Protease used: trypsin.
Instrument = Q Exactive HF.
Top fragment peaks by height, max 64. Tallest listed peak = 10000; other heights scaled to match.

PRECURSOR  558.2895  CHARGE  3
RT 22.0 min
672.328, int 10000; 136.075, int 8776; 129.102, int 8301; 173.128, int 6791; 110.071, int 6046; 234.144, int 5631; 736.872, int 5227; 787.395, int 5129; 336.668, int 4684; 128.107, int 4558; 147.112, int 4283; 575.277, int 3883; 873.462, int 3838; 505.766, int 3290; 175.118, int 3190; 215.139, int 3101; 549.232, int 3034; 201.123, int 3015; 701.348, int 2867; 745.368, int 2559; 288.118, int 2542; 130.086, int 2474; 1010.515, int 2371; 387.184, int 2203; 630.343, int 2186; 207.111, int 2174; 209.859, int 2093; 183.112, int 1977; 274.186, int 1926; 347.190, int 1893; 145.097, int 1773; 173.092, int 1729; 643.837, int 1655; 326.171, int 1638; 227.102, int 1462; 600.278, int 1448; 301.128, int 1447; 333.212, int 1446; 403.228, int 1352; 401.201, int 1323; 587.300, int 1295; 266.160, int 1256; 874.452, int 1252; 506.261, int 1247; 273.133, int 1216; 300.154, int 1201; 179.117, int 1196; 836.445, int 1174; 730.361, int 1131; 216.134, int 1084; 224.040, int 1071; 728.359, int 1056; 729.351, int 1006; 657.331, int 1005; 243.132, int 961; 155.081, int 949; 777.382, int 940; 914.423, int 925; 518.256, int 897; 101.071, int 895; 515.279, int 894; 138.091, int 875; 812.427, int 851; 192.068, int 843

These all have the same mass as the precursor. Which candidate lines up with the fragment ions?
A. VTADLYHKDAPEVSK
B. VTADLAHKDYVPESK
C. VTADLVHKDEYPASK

A, namely VTADLYHKDAPEVSK. The b and y ion matches total 15 for A, 9 for B and 9 for C.

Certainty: 99%
Annotation: H immonium at 110.071, y1-H2O at 129.102, y1-NH3 at 130.086, Y immonium at 136.075, internal TA-CO at 145.097, y1 at 147.112, internal TA-H2O at 155.081, internal TA at 173.092, a2 at 173.128, b2-H2O at 183.112, b2 at 201.123, y2-H2O at 216.134, internal PE at 227.102, y2 at 234.144, internal HK at 266.160, internal YH-CO at 273.133, internal TAD at 288.118, internal ADL at 300.154, internal YH at 301.128, internal PEV at 326.171, y3 at 333.212, b4 at 387.184, internal TADL at 401.201, y9++ at 505.766, y10++ at 587.300, y6 at 630.343, y11++ at 643.837, y12++ at 701.348, y13++ at 736.872, y7 at 745.368, y14++ at 787.395, y8 at 873.462, y9 at 1010.515